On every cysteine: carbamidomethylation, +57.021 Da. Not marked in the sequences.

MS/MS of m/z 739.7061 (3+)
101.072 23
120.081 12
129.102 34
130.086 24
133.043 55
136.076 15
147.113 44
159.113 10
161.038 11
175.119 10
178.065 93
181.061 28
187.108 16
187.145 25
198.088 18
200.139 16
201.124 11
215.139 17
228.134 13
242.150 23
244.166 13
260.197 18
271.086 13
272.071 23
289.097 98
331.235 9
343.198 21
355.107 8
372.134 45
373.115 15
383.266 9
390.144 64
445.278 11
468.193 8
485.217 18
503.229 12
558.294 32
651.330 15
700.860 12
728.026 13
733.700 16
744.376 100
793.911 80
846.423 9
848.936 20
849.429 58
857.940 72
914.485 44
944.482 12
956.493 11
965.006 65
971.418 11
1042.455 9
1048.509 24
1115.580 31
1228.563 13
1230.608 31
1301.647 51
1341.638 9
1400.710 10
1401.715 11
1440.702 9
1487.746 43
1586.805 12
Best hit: CQTLQVSVADAEQRGENALK
Assignment confidence: high
Source protein: Keratin, type II cytoskeletal 4 (KRT4, P19013); Order not shown by the fragments: C1-Q2, A11-E16
Peak identities:
m/z 101.072: Q immonium
m/z 129.102: y1-H2O+
m/z 130.086: y1-NH3+
m/z 133.043: a1+
m/z 147.113: y1+
m/z 159.113: VS-CO internal
m/z 187.108: VS internal
m/z 187.145: TL-CO internal
m/z 200.139: QV-CO internal
m/z 215.139: TL internal
m/z 228.134: QV internal
m/z 242.150: LQ internal
m/z 260.197: y2+
m/z 271.086: b2-H2O+
m/z 272.071: b2-NH3+
m/z 289.097: b2+
m/z 331.235: y3+
m/z 343.198: QTL internal
m/z 372.134: b3-H2O+
m/z 373.115: b3-NH3+
m/z 390.144: b3+
m/z 445.278: y4+
m/z 485.217: b4-H2O+
m/z 503.229: b4+
m/z 558.294: y10++
m/z 651.330: y12++
m/z 700.860: y13++
m/z 733.700: precursor-H2O+++
m/z 744.376: y14++
m/z 793.911: y15++
m/z 848.936: y16-H2O++
m/z 849.429: y16-NH3++
m/z 857.940: y16++
m/z 914.485: y17++
m/z 956.493: y18-NH3++
m/z 965.006: y18++
m/z 1115.580: y10+
m/z 1230.608: y11+
m/z 1301.647: y12+
m/z 1400.710: y13+
m/z 1401.715: y13+ M+1
m/z 1487.746: y14+
m/z 1586.805: y15+

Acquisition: Sampled organism(s): Homo sapiens. Sample conditions: material: stimulated saliva; extract: LysC and trypsin digest; method: nano-LC C18 reversed phase, Q Exactive HF, top12 DDA HCD. Acquired with HCD fragmentation.